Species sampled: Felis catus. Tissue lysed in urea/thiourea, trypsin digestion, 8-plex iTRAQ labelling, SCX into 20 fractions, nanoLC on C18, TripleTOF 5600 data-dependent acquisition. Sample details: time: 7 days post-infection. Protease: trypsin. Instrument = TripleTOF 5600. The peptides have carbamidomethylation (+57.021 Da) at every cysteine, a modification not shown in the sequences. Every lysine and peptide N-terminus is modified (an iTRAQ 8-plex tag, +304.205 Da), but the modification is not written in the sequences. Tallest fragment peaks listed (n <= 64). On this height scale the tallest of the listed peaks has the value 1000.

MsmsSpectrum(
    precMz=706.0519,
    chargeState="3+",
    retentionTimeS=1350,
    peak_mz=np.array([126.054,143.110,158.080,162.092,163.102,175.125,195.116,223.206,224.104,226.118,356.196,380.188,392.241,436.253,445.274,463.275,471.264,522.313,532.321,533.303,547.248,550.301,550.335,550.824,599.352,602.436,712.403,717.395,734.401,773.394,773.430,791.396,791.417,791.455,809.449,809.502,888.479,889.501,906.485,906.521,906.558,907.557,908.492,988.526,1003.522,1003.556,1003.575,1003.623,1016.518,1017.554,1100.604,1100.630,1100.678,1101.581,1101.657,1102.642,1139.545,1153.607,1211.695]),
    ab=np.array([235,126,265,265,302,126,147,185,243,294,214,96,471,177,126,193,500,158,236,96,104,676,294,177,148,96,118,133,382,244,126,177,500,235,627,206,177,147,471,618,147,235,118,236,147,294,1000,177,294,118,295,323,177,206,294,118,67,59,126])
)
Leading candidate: SASPSGPQPPPPLQPQAR, probability 99%
Calculated mass: 2115.1380 Da
Precursor mass error: -1.9 ppm
Matched intensity: 48%
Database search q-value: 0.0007
Species: Felis catus
Residues whose order the peaks leave open: S3-S5, L13-Q14, P15-R18
Assignments: {"y4": 471.264, "y6": 712.403, "y7": 809.449, "y8": 906.521, "y9": 1003.575, "y10": 1100.630, "y10++": 550.824, "b1": 392.241, "b2": 463.275, "b5": 734.401, "b6": 791.417, "b7": 888.479, "b8": 1016.518, "y8-NH3": 889.501, "b2-H2O": 445.274, "b6-H2O": 773.394, "a3": 522.313, "a8": 988.526, "internal-PQ": 226.118, "internal-GPQP": 380.188, "internal-PPLQ": 436.253, "internal-PPPLQ": 533.303}